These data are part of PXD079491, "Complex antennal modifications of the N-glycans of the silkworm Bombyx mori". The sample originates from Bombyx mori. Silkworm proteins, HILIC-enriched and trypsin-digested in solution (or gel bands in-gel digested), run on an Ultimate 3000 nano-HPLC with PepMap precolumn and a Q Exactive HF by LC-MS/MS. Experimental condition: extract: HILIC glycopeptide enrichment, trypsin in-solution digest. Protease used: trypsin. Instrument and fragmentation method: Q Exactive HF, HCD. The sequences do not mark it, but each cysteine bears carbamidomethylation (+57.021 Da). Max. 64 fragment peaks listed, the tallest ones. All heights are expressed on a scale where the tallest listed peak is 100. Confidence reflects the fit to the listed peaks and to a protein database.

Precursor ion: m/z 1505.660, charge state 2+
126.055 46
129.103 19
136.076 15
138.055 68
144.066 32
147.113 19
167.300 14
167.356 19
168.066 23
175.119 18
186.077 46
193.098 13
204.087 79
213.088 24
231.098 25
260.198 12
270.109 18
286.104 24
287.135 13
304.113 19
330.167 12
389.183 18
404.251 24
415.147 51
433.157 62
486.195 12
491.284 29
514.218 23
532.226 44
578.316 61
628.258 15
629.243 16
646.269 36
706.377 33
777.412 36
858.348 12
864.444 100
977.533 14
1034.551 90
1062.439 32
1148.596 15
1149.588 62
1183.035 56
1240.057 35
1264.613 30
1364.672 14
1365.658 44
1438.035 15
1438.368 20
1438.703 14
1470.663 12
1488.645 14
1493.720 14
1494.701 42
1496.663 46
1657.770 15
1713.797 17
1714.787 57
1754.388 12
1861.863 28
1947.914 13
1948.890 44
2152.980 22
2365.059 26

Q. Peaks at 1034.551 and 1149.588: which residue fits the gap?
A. For a gap of 115.037, the match is asparagine (N) with deamidation, with residue mass 115.027.

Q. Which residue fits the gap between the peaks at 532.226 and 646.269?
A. The two peaks differ by 114.043; this matches asparagine (N), residue mass 114.043.

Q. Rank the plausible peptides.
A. SDTEVNPDGFSFGYETDN[Deamidated]GISAQSSGSLK - 0.95

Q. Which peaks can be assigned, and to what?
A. 129.103 = y1-H2O, 136.076 = Y immonium, 147.113 = y1, 213.088 = internal-PD, 231.098 = internal-TE, 260.198 = y2, 270.109 = internal-PDG, 286.104 = b3-H2O, 287.135 = internal-SAQ, 304.113 = b3, 330.167 = internal-TEV, 404.251 = y4, 415.147 = b4-H2O, 433.157 = b4, 491.284 = y5, 514.218 = b5-H2O, 532.226 = b5, 578.316 = y6, 628.258 = b6-H2O, 629.243 = b6-NH3, 646.269 = b6, 706.377 = y7, 777.412 = y8, 858.348 = b8, 864.444 = y9, 977.533 = y10, 1034.551 = y11, 1062.439 = b10, 1149.588 = y12, 1183.035 = y23^2, 1240.057 = y24^2, 1264.613 = y13, 1365.658 = y14, 1494.701 = y15, 1496.663 = p-H2O^2, 1657.770 = y16, 1714.787 = y17, 1861.863 = y18, 1948.890 = y19, 2152.980 = y21, 2365.059 = y23

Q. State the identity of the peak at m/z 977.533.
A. Ion y10 is the peak at m/z 977.533: the last 10 residues (ISAQSSGSLK), charge 1+.